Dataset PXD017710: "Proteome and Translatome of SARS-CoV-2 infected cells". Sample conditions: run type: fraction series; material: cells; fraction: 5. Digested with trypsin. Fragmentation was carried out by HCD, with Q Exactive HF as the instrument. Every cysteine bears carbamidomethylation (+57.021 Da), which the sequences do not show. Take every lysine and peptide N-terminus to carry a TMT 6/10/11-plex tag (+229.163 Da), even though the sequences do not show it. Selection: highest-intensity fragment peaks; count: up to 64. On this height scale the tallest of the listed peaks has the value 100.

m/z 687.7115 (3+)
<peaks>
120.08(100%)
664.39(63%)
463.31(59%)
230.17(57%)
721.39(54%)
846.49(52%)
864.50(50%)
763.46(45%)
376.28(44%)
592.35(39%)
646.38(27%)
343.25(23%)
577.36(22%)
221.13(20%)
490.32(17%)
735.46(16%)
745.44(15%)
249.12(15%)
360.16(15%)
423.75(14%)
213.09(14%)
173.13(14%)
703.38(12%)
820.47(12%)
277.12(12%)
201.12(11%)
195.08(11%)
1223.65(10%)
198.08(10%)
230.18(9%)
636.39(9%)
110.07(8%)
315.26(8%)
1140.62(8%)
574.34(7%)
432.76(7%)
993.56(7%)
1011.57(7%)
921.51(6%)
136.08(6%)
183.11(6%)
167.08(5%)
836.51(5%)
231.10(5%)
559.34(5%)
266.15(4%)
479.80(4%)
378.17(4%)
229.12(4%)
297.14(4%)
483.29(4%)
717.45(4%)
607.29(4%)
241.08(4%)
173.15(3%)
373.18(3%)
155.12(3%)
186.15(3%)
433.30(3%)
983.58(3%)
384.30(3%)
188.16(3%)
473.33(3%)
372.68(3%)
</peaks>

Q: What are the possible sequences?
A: LFSSVTFETVEESK, 99%

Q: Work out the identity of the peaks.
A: 120.08 is F immonium, 173.13 is int. VT-CO, 183.11 is int. VT-H2O, 201.12 is int. VT, 213.09 is int. ET-H2O, 221.13 is int. TF-CO, 229.12 is int. VE, 230.17 is whole tag, 231.10 is int. ET, 249.12 is int. TF, 277.12 is int. FE, 315.26 is a1+, 343.25 is b1+, 360.16 is int. TFE-H2O, 376.28 is y1+, 378.17 is int. TFE, 463.31 is y2+, 490.32 is b2+, 559.34 is b3-H2O+, 574.34 is y3-H2O+, 577.36 is b3+, 592.35 is y3+, 636.39 is a4+, 646.38 is b4-H2O+, 664.39 is b4+, 703.38 is y4-H2O+, 721.39 is y4+, 735.46 is a5+, 745.44 is b5-H2O+, 763.46 is b5+, 836.51 is a6+, 846.49 is b6-H2O+, 864.50 is b6+, 921.51 is y6+, 983.58 is a7+, 993.56 is b7-H2O+, 1011.57 is b7+, 1140.62 is b8+, 1223.65 is b9-H2O+

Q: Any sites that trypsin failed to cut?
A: Missed cleavages: none.

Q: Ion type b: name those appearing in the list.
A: b1, b2, b3, b4, b5, b6, b7 and b8.

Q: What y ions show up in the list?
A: y1, y2, y3, y4 and y6.

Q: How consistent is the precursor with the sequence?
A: By calculation the m/z is 687.7101, which means an error of +2.1 ppm.